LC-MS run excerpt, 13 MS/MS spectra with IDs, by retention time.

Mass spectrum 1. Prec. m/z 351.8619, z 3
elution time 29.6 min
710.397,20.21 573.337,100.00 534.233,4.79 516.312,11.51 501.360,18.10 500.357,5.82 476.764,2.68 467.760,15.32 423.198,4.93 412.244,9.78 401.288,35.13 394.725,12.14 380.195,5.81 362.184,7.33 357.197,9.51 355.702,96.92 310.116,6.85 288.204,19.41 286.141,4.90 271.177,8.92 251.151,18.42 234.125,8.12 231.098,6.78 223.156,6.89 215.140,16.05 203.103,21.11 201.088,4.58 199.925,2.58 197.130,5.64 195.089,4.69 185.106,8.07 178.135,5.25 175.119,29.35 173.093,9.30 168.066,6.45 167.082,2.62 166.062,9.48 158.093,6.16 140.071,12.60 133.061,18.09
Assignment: TELHGDILR
Chance of being right: 99%
Precursor mass error: +2.3 ppm
From protein: Ornithine cyclodeaminase (ocd, Q59175)
Position in protein: 240-248
Order not shown by the fragments: none
Explained peaks:
710.397,20.21[y6] 573.337,100.00[y5] 534.233,4.79[n/a] 516.312,11.51[y4] 501.360,18.10[n/a] 500.357,5.82[n/a] 476.764,2.68[y8²⁺] 467.760,15.32[y8-H2O²⁺] 423.198,4.93[internal LHGD] 412.244,9.78[y7²⁺] 401.288,35.13[y3] 394.725,12.14[n/a] 380.195,5.81[internal ELH] 362.184,7.33[internal ELH-H2O] 357.197,9.51[n/a] 355.702,96.92[y6²⁺] 310.116,6.85[internal HGD] 288.204,19.41[y2] 286.141,4.90[internal GDI] 271.177,8.92[y2-NH3] 251.151,18.42[internal LH] 234.125,8.12[n/a] 231.098,6.78[b2] 223.156,6.89[internal LH-CO] 215.140,16.05[n/a] 203.103,21.11[a2] 201.088,4.58[n/a] 199.925,2.58[n/a] 197.130,5.64[n/a] 195.089,4.69[internal HG] 185.106,8.07[n/a] 178.135,5.25[n/a] 175.119,29.35[y1] 173.093,9.30[n/a] 168.066,6.45[n/a] 167.082,2.62[n/a] 166.062,9.48[n/a] 158.093,6.16[y1-NH3] 140.071,12.60[n/a] 133.061,18.09[n/a]

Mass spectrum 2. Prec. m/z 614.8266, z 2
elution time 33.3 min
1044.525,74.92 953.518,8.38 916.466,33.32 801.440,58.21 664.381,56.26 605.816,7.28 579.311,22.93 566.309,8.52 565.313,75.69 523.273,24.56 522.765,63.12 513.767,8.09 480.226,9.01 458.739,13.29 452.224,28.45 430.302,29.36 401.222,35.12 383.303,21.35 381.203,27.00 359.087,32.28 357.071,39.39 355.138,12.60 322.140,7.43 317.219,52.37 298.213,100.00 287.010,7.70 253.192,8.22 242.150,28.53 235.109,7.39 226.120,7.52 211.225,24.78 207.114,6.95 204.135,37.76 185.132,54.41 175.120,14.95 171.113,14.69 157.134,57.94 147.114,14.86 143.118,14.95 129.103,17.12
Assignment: ALGADHVINYR
Chance of being right: 99%
Precursor mass error: +2.1 ppm
From protein: Alcohol dehydrogenase, zinc-containing (BruAb1_0864, Q57DQ4)
Position in protein: 208-218
Order not shown by the fragments: N9-Y10
Explained peaks:
1044.525,74.92[y9] 953.518,8.38[n/a] 916.466,33.32[y7] 801.440,58.21[y6] 664.381,56.26[y5] 605.816,7.28[prec-H2O²⁺] 579.311,22.93[y10²⁺] 566.309,8.52[n/a] 565.313,75.69[y4] 523.273,24.56[n/a] 522.765,63.12[y9²⁺] 513.767,8.09[y9-H2O²⁺] 480.226,9.01[n/a] 458.739,13.29[y7²⁺] 452.224,28.45[y3] 430.302,29.36[n/a] 401.222,35.12[y6²⁺] 383.303,21.35[n/a] 381.203,27.00[n/a] 359.087,32.28[n/a] 357.071,39.39[n/a] 355.138,12.60[n/a] 322.140,7.43[n/a] 317.219,52.37[n/a] 298.213,100.00[n/a] 287.010,7.70[n/a] 253.192,8.22[n/a] 242.150,28.53[b3] 235.109,7.39[n/a] 226.120,7.52[n/a] 211.225,24.78[n/a] 207.114,6.95[n/a] 204.135,37.76[n/a] 185.132,54.41[b2] 175.120,14.95[y1] 171.113,14.69[internal LG] 157.134,57.94[a2] 147.114,14.86[n/a] 143.118,14.95[internal LG-CO] 129.103,17.12[n/a]

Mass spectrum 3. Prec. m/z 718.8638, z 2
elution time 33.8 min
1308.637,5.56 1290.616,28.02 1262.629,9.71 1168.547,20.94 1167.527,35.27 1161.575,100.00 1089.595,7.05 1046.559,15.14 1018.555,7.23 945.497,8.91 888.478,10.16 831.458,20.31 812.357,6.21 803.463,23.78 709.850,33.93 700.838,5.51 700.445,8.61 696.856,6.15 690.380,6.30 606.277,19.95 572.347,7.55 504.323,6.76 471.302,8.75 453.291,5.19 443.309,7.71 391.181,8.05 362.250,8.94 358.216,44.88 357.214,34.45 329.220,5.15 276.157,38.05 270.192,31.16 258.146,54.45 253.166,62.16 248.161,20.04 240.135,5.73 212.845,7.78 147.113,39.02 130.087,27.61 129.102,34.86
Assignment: LRPGMYIGGTDEK
Chance of being right: 99%
Precursor mass error: +0.1 ppm
From protein: DNA topoisomerase 4 subunit B (parE, Q577Z0)
Position in protein: 76-88
Order not shown by the fragments: L1-R2, P3-I7
Explained peaks:
1308.637,5.56[n/a] 1290.616,28.02[b12] 1262.629,9.71[a12] 1168.547,20.94[n/a] 1167.527,35.27[y11] 1161.575,100.00[b11] 1089.595,7.05[n/a] 1046.559,15.14[b10] 1018.555,7.23[a10] 945.497,8.91[b9] 888.478,10.16[b8] 831.458,20.31[b7] 812.357,6.21[n/a] 803.463,23.78[a7] 709.850,33.93[prec-H2O²⁺] 700.838,5.51[n/a] 700.445,8.61[n/a] 696.856,6.15[n/a] 690.380,6.30[n/a] 606.277,19.95[y6] 572.347,7.55[n/a] 504.323,6.76[n/a] 471.302,8.75[n/a] 453.291,5.19[n/a] 443.309,7.71[n/a] 391.181,8.05[y3] 362.250,8.94[n/a] 358.216,44.88[n/a] 357.214,34.45[n/a] 329.220,5.15[n/a] 276.157,38.05[y2] 270.192,31.16[b2] 258.146,54.45[y2-H2O] 253.166,62.16[b2-NH3] 248.161,20.04[n/a] 240.135,5.73[n/a] 212.845,7.78[n/a] 147.113,39.02[y1] 130.087,27.61[y1-NH3] 129.102,34.86[y1-H2O]

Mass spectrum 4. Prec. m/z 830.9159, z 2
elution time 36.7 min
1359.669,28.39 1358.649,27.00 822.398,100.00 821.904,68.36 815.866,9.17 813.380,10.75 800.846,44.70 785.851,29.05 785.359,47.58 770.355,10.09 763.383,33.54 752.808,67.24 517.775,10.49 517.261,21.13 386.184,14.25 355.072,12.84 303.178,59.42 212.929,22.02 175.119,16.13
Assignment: QAWLENRPAYEQR
Chance of being right: 90%
Precursor mass error: +3.3 ppm
From protein: Aldehyde dehydrogenase (BruAb2_0998, Q576Q7)
Position in protein: 18-30
Order not shown by the fragments: Q1-W3, L4-E5, N6-R7, P8-E11
Explained peaks:
1359.669,28.39[n/a] 1358.649,27.00[b11] 822.398,100.00[prec-NH3²⁺] 821.904,68.36[prec-H2O²⁺] 815.866,9.17[n/a] 813.380,10.75[n/a] 800.846,44.70[n/a] 785.851,29.05[n/a] 785.359,47.58[n/a] 770.355,10.09[n/a] 763.383,33.54[y6] 752.808,67.24[n/a] 517.775,10.49[n/a] 517.261,21.13[y8²⁺] 386.184,14.25[b3] 355.072,12.84[n/a] 303.178,59.42[y2] 212.929,22.02[n/a] 175.119,16.13[y1]

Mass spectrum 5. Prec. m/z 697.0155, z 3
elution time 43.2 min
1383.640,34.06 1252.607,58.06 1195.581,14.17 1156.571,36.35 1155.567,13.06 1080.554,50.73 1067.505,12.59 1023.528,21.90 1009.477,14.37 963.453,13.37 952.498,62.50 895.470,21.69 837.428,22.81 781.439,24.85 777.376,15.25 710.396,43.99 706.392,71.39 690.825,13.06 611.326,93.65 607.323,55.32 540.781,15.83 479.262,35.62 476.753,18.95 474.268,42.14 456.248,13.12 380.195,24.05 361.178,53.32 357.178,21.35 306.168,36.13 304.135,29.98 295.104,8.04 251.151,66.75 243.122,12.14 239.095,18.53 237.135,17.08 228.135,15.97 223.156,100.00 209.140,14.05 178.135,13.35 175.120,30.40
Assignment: HIEVQVMGDGAGNAVHLGER
Chance of being right: 99%
Precursor mass error: +3.6 ppm
From protein: Biotin carboxylase (accC, Q57DK3)
Position in protein: 208-227
Order not shown by the fragments: H1-I2, G18-E19
Explained peaks:
1383.640,34.06[y14] 1252.607,58.06[y13] 1195.581,14.17[y12] 1156.571,36.35[n/a] 1155.567,13.06[n/a] 1080.554,50.73[y11] 1067.505,12.59[n/a] 1023.528,21.90[y10] 1009.477,14.37[b9] 963.453,13.37[n/a] 952.498,62.50[y9] 895.470,21.69[y8] 837.428,22.81[b7] 781.439,24.85[y7] 777.376,15.25[n/a] 710.396,43.99[y6] 706.392,71.39[b6] 690.825,13.06[n/a] 611.326,93.65[y5] 607.323,55.32[b5] 540.781,15.83[y11²⁺] 479.262,35.62[b4] 476.753,18.95[y9²⁺] 474.268,42.14[y4] 456.248,13.12[internal EVQV] 380.195,24.05[b3] 361.178,53.32[y3] 357.178,21.35[internal EVQ] 306.168,36.13[y5²⁺] 304.135,29.98[n/a] 295.104,8.04[n/a] 251.151,66.75[b2] 243.122,12.14[n/a] 239.095,18.53[n/a] 237.135,17.08[internal VH] 228.135,15.97[internal VQ] 223.156,100.00[a2] 209.140,14.05[internal VH-CO] 178.135,13.35[n/a] 175.120,30.40[y1]

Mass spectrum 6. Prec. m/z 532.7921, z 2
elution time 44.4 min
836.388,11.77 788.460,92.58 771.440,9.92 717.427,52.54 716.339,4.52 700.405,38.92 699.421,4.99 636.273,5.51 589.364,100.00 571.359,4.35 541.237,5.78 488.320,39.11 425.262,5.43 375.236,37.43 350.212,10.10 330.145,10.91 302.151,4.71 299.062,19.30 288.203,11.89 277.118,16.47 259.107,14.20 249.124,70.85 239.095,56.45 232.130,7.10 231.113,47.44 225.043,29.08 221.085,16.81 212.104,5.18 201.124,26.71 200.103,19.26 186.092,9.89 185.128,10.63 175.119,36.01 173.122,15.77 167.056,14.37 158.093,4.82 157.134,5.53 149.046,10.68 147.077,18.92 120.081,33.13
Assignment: EFAQTLSIR
Chance of being right: 99%
Precursor mass error: +3.2 ppm
From protein: DNA polymerase III subunit gamma/tau (dnaX, Q57FY0)
Position in protein: 328-336
Order not shown by the fragments: E1-F2
Explained peaks:
836.388,11.77[n/a] 788.460,92.58[y7] 771.440,9.92[y7-NH3] 717.427,52.54[y6] 716.339,4.52[n/a] 700.405,38.92[y6-NH3] 699.421,4.99[y6-H2O] 636.273,5.51[n/a] 589.364,100.00[y5] 571.359,4.35[y5-H2O] 541.237,5.78[n/a] 488.320,39.11[y4] 425.262,5.43[n/a] 375.236,37.43[y3] 350.212,10.10[y6-H2O²⁺] 330.145,10.91[b3-H2O] 302.151,4.71[n/a] 299.062,19.30[n/a] 288.203,11.89[y2] 277.118,16.47[b2] 259.107,14.20[b2-H2O] 249.124,70.85[a2] 239.095,56.45[n/a] 232.130,7.10[n/a] 231.113,47.44[n/a] 225.043,29.08[n/a] 221.085,16.81[n/a] 212.104,5.18[n/a] 201.124,26.71[internal LS] 200.103,19.26[internal AQ] 186.092,9.89[n/a] 185.128,10.63[n/a] 175.119,36.01[y1] 173.122,15.77[n/a] 167.056,14.37[n/a] 158.093,4.82[y1-NH3] 157.134,5.53[n/a] 149.046,10.68[n/a] 147.077,18.92[n/a] 120.081,33.13[F immonium]

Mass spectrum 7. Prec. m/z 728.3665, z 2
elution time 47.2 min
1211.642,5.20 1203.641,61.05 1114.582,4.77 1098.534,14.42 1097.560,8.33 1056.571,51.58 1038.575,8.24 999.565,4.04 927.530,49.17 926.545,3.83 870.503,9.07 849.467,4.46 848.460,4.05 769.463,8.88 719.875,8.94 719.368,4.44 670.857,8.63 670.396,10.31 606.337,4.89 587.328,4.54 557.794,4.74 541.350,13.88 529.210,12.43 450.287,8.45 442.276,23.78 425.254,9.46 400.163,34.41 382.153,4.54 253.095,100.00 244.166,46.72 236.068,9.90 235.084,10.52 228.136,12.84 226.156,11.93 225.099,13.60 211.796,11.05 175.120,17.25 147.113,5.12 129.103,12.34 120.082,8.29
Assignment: DHFEGTVEVPGLR
Chance of being right: 99%
Precursor mass error: +2.1 ppm
From protein: Uncharacterized protein (BruAb1_0739, Q57E21)
Position in protein: 81-93
Order not shown by the fragments: P10-L12
Explained peaks:
1211.642,5.20[n/a] 1203.641,61.05[y11] 1114.582,4.77[n/a] 1098.534,14.42[n/a] 1097.560,8.33[n/a] 1056.571,51.58[y10] 1038.575,8.24[y10-H2O] 999.565,4.04[n/a] 927.530,49.17[y9] 926.545,3.83[n/a] 870.503,9.07[y8] 849.467,4.46[n/a] 848.460,4.05[n/a] 769.463,8.88[y7] 719.875,8.94[n/a] 719.368,4.44[prec-H2O²⁺] 670.857,8.63[y12²⁺] 670.396,10.31[y6] 606.337,4.89[n/a] 587.328,4.54[n/a] 557.794,4.74[n/a] 541.350,13.88[y5] 529.210,12.43[b4] 450.287,8.45[n/a] 442.276,23.78[y4] 425.254,9.46[y4-NH3] 400.163,34.41[b3] 382.153,4.54[b3-H2O] 253.095,100.00[b2] 244.166,46.72[n/a] 236.068,9.90[n/a] 235.084,10.52[b2-H2O] 228.136,12.84[n/a] 226.156,11.93[n/a] 225.099,13.60[a2] 211.796,11.05[n/a] 175.120,17.25[y1] 147.113,5.12[n/a] 129.103,12.34[n/a] 120.082,8.29[F immonium]

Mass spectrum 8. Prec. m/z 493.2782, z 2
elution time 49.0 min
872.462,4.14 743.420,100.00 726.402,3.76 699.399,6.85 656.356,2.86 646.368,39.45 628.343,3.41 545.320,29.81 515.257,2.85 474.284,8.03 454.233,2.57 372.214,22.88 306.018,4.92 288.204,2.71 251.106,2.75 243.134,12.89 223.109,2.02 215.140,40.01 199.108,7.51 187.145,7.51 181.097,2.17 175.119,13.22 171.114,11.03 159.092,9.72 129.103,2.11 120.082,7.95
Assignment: IEPTAWIR
Chance of being right: 99%
Precursor mass error: +2.6 ppm
From protein: Uncharacterized protein (BruAb2_0188, Q579Q2)
Position in protein: 67-74
Order not shown by the fragments: none
Explained peaks:
872.462,4.14[y7] 743.420,100.00[y6] 726.402,3.76[y6-NH3] 699.399,6.85[n/a] 656.356,2.86[n/a] 646.368,39.45[y5] 628.343,3.41[n/a] 545.320,29.81[y4] 515.257,2.85[n/a] 474.284,8.03[y3] 454.233,2.57[n/a] 372.214,22.88[y6²⁺] 306.018,4.92[n/a] 288.204,2.71[y2] 251.106,2.75[n/a] 243.134,12.89[b2] 223.109,2.02[n/a] 215.140,40.01[a2] 199.108,7.51[internal PT] 187.145,7.51[n/a] 181.097,2.17[internal PT-H2O] 175.119,13.22[y1] 171.114,11.03[internal PT-CO] 159.092,9.72[W immonium] 129.103,2.11[n/a] 120.082,7.95[n/a]

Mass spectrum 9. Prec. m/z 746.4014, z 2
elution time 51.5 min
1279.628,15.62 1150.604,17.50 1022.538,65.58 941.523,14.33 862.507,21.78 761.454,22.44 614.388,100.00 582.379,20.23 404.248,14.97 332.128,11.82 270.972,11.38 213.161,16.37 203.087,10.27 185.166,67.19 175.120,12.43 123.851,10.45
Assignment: LVEQC(+57.02)TFPLTGVK
Chance of being right: 99%
Precursor mass error: +5.3 ppm
From protein: PcaJ, 3-oxoadipate CoA-transferase, beta subunit (pcaJ, Q578D0)
Position in protein: 162-174
Order not shown by the fragments: L1-V2, P8-L9, T10-K13
Explained peaks:
1279.628,15.62[y11] 1150.604,17.50[y10] 1022.538,65.58[y9] 941.523,14.33[n/a] 862.507,21.78[y8] 761.454,22.44[y7] 614.388,100.00[y6] 582.379,20.23[n/a] 404.248,14.97[y4] 332.128,11.82[n/a] 270.972,11.38[n/a] 213.161,16.37[b2] 203.087,10.27[n/a] 185.166,67.19[a2] 175.120,12.43[n/a] 123.851,10.45[n/a]

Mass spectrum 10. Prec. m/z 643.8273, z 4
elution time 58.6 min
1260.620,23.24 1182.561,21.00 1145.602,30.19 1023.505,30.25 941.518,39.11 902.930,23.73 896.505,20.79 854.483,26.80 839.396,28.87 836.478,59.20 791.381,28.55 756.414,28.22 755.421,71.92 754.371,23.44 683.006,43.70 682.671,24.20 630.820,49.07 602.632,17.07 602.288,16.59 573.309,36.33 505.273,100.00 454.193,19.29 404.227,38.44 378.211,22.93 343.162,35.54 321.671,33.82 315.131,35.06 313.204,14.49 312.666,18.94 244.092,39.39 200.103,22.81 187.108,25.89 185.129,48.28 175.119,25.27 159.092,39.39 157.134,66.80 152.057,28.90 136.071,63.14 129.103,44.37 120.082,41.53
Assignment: LAQDVGAIKDDWNGFSVLHTAASR with an M+1 precursor
Chance of being right: 90%
Order not shown by the fragments: L1-A2, Q3-N13, G14-F15, A21-S23
Explained peaks:
1260.620,23.24[n/a] 1182.561,21.00[n/a] 1145.602,30.19[y11] 1023.505,30.25[n/a] 941.518,39.11[y9] 902.930,23.73[n/a] 896.505,20.79[n/a] 854.483,26.80[y8] 839.396,28.87[n/a] 836.478,59.20[y8-H2O] 791.381,28.55[n/a] 756.414,28.22[n/a] 755.421,71.92[y7] 754.371,23.44[n/a] 683.006,43.70[n/a] 682.671,24.20[n/a] 630.820,49.07[n/a] 602.632,17.07[n/a] 602.288,16.59[n/a] 573.309,36.33[y11²⁺] 505.273,100.00[y5] 454.193,19.29[n/a] 404.227,38.44[y4] 378.211,22.93[y7²⁺] 343.162,35.54[internal QDV] 321.671,33.82[y6²⁺] 315.131,35.06[internal AQD] 313.204,14.49[n/a] 312.666,18.94[y6-H2O²⁺] 244.092,39.39[internal QD] 200.103,22.81[internal AQ] 187.108,25.89[internal SV] 185.129,48.28[b2] 175.119,25.27[y1] 159.092,39.39[W immonium] 157.134,66.80[a2] 152.057,28.90[n/a] 136.071,63.14[n/a] 129.103,44.37[n/a] 120.082,41.53[F immonium]

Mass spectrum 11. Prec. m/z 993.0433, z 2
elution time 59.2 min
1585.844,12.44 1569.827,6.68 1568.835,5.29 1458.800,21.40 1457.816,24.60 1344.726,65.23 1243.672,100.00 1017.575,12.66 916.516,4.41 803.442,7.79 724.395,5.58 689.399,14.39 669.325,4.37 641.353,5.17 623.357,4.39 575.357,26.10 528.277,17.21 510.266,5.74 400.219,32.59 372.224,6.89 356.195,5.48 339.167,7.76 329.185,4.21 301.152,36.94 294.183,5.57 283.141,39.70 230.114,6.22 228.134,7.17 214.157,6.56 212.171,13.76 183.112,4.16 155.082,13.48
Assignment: ATQVQITPETLNNPALFK
Chance of being right: 99%
Precursor mass error: +4.6 ppm
From protein: LemA hypothetical (lemA, Q57B67)
Position in protein: 89-106
Order not shown by the fragments: A1-Q3, P8-E9, P14-L16, F17-K18
Explained peaks:
1585.844,12.44[y14] 1569.827,6.68[y14-NH3 iso1] 1568.835,5.29[y14-NH3] 1458.800,21.40[n/a] 1457.816,24.60[y13] 1344.726,65.23[y12] 1243.672,100.00[y11] 1017.575,12.66[y9] 916.516,4.41[y8] 803.442,7.79[y7] 724.395,5.58[b7-H2O] 689.399,14.39[y6] 669.325,4.37[internal PETLNN] 641.353,5.17[b6] 623.357,4.39[b6-H2O] 575.357,26.10[y5] 528.277,17.21[b5] 510.266,5.74[b5-H2O] 400.219,32.59[b4] 372.224,6.89[a4] 356.195,5.48[internal QVQ] 339.167,7.76[n/a] 329.185,4.21[internal TQV] 301.152,36.94[b3] 294.183,5.57[y2] 283.141,39.70[b3-H2O] 230.114,6.22[internal TQ] 228.134,7.17[internal QV] 214.157,6.56[n/a] 212.171,13.76[n/a] 183.112,4.16[n/a] 155.082,13.48[b2-H2O]

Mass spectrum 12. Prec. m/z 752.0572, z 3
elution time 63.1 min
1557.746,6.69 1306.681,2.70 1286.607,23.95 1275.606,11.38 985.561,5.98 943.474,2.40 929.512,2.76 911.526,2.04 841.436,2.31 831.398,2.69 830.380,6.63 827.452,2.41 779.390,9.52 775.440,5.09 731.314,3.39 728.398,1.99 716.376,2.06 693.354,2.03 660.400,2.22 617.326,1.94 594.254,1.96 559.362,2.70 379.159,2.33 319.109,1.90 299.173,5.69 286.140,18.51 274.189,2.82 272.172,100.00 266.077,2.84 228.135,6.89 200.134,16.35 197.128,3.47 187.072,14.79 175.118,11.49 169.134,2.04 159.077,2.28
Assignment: GEVVQAIPGYEFHVLEVDPR
Chance of being right: 90%
Precursor mass error: +3.0 ppm
From protein: CBS domain protein (BruAb1_2130, Q57AA8)
Position in protein: 278-297
Order not shown by the fragments: G1-E2, V4-I7, P8-H13, L15-D18
Explained peaks:
1557.746,6.69[y13] 1306.681,2.70[n/a] 1286.607,23.95[n/a] 1275.606,11.38[n/a] 985.561,5.98[n/a] 943.474,2.40[n/a] 929.512,2.76[n/a] 911.526,2.04[n/a] 841.436,2.31[n/a] 831.398,2.69[n/a] 830.380,6.63[n/a] 827.452,2.41[y7] 779.390,9.52[y13²⁺] 775.440,5.09[n/a] 731.314,3.39[internal PGYEFH] 728.398,1.99[y6] 716.376,2.06[n/a] 693.354,2.03[y11-H2O²⁺] 660.400,2.22[n/a] 617.326,1.94[n/a] 594.254,1.96[internal PGYEF] 559.362,2.70[n/a] 379.159,2.33[n/a] 319.109,1.90[n/a] 299.173,5.69[internal VQA] 286.140,18.51[b3] 274.189,2.82[n/a] 272.172,100.00[y2] 266.077,2.84[n/a] 228.135,6.89[internal VQ] 200.134,16.35[n/a] 197.128,3.47[n/a] 187.072,14.79[b2] 175.118,11.49[y1] 169.134,2.04[n/a] 159.077,2.28[a2]

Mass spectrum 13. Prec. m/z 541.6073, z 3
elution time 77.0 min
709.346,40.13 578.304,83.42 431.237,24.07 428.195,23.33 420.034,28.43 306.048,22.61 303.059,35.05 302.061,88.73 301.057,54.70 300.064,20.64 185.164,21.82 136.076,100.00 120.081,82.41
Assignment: IVYDLFYMFQQR
Chance of being right: 90%
Precursor mass error: +2.3 ppm
From protein: Xaa-Pro dipeptidyl-peptidase-like domain-containing protein (BruAb1_0938, Q57DI2)
Position in protein: 45-56
Order not shown by the fragments: I1-Y7, Q10-R12
Explained peaks:
709.346,40.13[y5] 578.304,83.42[y4] 431.237,24.07[y3] 428.195,23.33[y6-NH3²⁺] 420.034,28.43[n/a] 306.048,22.61[n/a] 303.059,35.05[n/a] 302.061,88.73[n/a] 301.057,54.70[n/a] 300.064,20.64[n/a] 185.164,21.82[a2] 136.076,100.00[Y immonium] 120.081,82.41[F immonium]

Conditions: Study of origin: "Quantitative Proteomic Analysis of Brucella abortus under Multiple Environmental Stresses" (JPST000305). The material is from Brucella abortus. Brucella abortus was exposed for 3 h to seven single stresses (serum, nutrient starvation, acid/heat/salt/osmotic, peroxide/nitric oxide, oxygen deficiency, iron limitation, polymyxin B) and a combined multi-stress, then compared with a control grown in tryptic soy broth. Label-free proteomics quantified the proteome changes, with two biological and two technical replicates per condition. Recorded for this sample: strain: 104-M; material: cells. enzyme=trypsin. Instrument used: Q Exactive.